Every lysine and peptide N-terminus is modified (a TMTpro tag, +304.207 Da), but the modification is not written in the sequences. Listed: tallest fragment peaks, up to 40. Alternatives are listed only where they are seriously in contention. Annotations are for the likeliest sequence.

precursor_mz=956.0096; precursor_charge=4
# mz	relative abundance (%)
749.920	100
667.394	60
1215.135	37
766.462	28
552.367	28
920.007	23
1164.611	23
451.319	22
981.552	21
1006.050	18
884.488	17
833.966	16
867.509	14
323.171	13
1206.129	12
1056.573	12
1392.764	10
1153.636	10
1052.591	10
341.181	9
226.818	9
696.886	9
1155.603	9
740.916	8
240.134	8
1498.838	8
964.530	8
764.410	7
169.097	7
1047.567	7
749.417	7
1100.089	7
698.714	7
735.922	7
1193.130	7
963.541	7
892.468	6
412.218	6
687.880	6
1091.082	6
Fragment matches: 451.319 y1 | 552.367 y2 | 667.394 y3 | 766.462 y4 | 867.509 y5 | 981.552 y6 | 1052.591 y7 | 1153.636 y8 | 1392.764 y11 | 696.886 y11²⁺ | 764.410 b4 | 892.468 b5 | 1498.838 b8 | 749.920 b8²⁺ | 833.966 b10²⁺ | 884.488 b11²⁺ | 920.007 b12²⁺ | 1006.050 b14²⁺ | 1056.573 b15²⁺ | 1100.089 b16²⁺ | 1164.611 b17²⁺ | 1215.135 b18²⁺ | 963.541 y6-H2O | 964.530 y6-NH3 | 687.880 y11-H2O²⁺ | 740.916 b8-H2O²⁺ | 1047.567 b15-H2O²⁺ | 1091.082 b16-H2O²⁺ | 1155.603 b17-H2O²⁺ | 1206.129 b18-H2O²⁺ | 169.097 internal-PA | 240.134 internal-PAA | 341.181 internal-PATA | 412.218 internal-PATAA
Matches: {"TQTEQSSKPATAATTSETPAATANTVDTK": 0.99}
PTMs: only the fixed ones
Chemical formula: C142[13C]21H273N37[15N]6O60
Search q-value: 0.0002
Source protein: Membrane protein insertase YidC (yidC, Q6MGL3)
Neutral mass: 3820.009 Da

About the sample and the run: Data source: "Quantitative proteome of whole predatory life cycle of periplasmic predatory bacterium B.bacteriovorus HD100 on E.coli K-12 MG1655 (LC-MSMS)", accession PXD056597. Sample: Bdellovibrio bacteriovorus HD100. Sample details: strain: HD100 and K-12 MG1655; material: cell pellet; genotype: wild type; medium: Ca/HEPES buffer. The protease used was trypsin. Recorded on Orbitrap Fusion Lumos.